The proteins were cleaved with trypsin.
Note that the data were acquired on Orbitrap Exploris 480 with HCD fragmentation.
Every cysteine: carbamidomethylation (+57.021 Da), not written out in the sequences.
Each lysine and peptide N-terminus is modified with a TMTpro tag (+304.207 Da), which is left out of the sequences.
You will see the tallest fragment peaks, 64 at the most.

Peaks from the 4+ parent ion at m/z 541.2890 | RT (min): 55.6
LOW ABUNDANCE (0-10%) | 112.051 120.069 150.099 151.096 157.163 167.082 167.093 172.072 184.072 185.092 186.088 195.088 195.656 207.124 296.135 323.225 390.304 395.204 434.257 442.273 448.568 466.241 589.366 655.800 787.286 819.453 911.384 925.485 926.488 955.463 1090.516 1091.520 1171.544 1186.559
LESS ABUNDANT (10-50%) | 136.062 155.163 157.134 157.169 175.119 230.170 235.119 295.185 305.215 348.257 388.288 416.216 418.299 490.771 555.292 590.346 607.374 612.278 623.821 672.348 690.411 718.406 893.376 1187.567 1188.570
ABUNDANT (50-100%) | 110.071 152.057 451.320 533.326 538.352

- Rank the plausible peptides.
  LDGQTPHEEREDK, 0.99

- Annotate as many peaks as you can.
  110.07 -> Imm-H; 186.09 -> internal-GQ; 207.12 -> internal-PH-28; 235.12 -> internal-PH; 305.22 -> whole tag; 390.30 -> a1; 416.22 -> y7^3; 418.30 -> b1; 448.57 -> y8^3; 451.32 -> y1; 490.77 -> y5^2; 533.33 -> b2; 555.29 -> y6^2; 590.35 -> b3; 623.82 -> y7^2; 672.35 -> y8^2; 690.41 -> a4; 718.41 -> b4; 819.45 -> b5

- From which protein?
  Isoform 2 of SWI/SNF-related matrix-associated actin-dependent regulator of chromatin subfamily A member 1 (SMARCA1, P28370-1), residues 532 to 544.

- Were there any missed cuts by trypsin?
  The chain stayed uncut after R10, which makes 1.

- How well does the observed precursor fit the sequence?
  The m/z calculates to 541.2888, so the error is +0.4 ppm.

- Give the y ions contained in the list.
  y1, y5, y6, y7 and y8.